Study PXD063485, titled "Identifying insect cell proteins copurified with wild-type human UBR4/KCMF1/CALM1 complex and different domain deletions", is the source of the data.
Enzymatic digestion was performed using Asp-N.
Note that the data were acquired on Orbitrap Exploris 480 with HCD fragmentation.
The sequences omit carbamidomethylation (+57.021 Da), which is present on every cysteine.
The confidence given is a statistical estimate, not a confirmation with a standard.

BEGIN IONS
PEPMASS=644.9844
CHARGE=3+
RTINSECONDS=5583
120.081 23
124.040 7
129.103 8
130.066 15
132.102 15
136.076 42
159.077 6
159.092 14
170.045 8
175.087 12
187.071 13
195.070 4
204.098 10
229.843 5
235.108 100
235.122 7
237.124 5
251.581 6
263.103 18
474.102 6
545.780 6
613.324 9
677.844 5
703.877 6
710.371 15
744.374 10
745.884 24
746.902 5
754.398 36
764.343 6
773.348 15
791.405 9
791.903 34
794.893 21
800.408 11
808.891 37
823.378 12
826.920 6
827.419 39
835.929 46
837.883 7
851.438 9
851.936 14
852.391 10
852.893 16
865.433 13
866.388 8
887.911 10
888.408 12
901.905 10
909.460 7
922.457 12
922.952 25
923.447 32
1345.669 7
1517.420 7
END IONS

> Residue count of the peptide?
A total of 16 residues.

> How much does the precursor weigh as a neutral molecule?
Computed: 1931.931 Da. Method: (m/z − 1.00728) × 3.

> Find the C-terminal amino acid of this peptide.
Alanine, symbol A.

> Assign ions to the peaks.
120.081 is imm. F, 136.076 is imm. Y, 187.071 is y2-17, 204.098 is y2, 235.108 is a2, 263.103 is b2, 703.877 is y12^2, 744.374 is b12^2, 745.884 is y13-17^2, 754.398 is y13^2, 808.891 is b13^2, 826.920 is y14-18^2, 827.419 is y14-17^2, 835.929 is y14^2, 865.433 is b14^2, 909.460 is y15^2, 922.457 is b15^2, 922.952 is b15^2 13C, 923.447 is b15^2 13C2

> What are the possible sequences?
DFYTSITRARFEELNA (99%)

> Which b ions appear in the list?
b2, b12, b13, b14 and b15.

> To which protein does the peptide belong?
Heat shock 70 kDa protein cognate 4 (LOC113506423, A0A7E5WY23), residues 294 to 309; number of other genes with the same peptide: 2.

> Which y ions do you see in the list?
y2, y12, y13, y14 and y15.